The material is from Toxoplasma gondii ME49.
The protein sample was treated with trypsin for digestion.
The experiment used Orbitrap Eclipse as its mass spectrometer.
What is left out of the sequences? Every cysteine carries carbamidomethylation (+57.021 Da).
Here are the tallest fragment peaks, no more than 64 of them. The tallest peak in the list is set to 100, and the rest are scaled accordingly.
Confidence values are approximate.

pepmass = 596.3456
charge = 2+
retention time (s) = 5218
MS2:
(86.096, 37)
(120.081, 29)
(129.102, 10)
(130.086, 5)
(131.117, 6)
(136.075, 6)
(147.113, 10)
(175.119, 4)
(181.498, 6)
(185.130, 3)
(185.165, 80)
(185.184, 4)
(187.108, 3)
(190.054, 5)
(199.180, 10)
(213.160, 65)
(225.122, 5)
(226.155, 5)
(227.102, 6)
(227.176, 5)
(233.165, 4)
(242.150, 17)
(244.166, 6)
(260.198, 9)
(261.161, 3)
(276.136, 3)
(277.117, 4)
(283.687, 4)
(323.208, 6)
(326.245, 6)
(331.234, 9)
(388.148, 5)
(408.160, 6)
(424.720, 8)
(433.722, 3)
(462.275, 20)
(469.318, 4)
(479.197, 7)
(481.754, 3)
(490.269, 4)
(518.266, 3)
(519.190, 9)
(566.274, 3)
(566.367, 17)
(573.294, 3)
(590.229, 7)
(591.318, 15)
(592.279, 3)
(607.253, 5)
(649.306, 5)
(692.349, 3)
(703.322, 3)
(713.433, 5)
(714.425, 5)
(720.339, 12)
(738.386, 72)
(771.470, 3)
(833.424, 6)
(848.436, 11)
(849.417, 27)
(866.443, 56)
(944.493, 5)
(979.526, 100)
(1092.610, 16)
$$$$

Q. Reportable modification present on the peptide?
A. No.

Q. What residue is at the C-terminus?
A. Lysine, K.

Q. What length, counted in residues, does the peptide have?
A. Residues: 10.

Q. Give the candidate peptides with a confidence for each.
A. VLLQFEMALK
Match confidence: almost certain
Alternatives: -

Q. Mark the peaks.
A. 979.526 = y8 | 185.165 = a2 | 738.386 = y6 | 213.160 = b2 | 866.443 = y7 | 86.096 = immonium L/I | 120.081 = immonium F | 849.417 = y7-NH3 | 462.275 = y4 | 242.150 = internal LQ | 1092.610 = y9 | 591.318 = y5 | 848.436 = y7-H2O | 199.180 = internal LL-CO | 147.113 = y1 | 129.102 = y1-H2O | 331.234 = y3 | 260.198 = y2 | 424.720 = y7-H2O 2+ | 479.197 = internal FEMA | 326.245 = b3 | 408.160 = internal FEM | 227.176 = internal LL | 130.086 = y1-NH3 | 277.117 = internal FE | 490.269 = y8 2+ | 481.754 = y8-NH3 2+ | 276.136 = internal QF | 433.722 = y7 2+ | 185.130 = internal AL

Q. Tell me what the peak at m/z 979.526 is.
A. At m/z 979.526 the ion is y8, which denotes the last 8 residues (LQFEMALK), charge 1+.